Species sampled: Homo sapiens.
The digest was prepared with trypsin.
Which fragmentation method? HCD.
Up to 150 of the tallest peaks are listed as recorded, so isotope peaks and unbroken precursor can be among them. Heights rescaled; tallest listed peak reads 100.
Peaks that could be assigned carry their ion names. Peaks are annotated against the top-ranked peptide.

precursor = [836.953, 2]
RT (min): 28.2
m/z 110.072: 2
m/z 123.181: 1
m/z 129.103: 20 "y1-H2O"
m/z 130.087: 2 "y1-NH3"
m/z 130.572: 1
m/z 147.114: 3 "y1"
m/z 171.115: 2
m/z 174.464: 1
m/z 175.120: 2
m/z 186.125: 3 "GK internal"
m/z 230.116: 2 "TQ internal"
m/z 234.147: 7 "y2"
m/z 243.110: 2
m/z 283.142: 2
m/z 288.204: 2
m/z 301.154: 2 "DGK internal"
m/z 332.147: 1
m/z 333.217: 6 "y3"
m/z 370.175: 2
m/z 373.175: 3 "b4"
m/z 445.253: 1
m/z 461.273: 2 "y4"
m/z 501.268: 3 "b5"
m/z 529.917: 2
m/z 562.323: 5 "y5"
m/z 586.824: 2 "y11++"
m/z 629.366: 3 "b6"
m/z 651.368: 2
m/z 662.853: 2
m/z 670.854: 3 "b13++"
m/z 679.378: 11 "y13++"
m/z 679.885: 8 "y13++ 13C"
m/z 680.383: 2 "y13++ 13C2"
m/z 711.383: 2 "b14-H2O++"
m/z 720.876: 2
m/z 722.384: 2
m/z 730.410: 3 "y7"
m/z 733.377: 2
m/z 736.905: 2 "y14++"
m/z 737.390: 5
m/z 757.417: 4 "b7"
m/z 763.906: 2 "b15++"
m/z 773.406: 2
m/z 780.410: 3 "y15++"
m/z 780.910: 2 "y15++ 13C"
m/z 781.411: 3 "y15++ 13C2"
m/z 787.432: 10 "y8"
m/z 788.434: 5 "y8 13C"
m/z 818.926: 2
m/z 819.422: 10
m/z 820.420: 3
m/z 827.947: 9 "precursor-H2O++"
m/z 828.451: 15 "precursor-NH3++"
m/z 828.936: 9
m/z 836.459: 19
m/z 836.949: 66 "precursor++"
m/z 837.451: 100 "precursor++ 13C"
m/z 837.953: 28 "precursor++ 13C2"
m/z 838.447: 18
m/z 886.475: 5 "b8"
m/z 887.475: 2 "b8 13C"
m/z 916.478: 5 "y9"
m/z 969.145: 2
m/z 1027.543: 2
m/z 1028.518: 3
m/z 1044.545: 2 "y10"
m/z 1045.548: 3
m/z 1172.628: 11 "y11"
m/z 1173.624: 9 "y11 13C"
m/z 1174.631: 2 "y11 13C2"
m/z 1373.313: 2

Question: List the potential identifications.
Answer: ISDGKKQEGPATQVSK
ID confidence: 99%

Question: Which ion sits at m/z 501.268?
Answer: m/z 501.268 is labelled b5, which refers to the first 5 residues (ISDGK), charge 1+.

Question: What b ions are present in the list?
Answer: b4, b5, b6, b7, b8, b13 and b15.

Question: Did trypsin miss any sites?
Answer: 2 in total, after K5 and K6.

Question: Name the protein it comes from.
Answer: Treacle protein (TCOF1, Q13428), residues 1049 to 1064.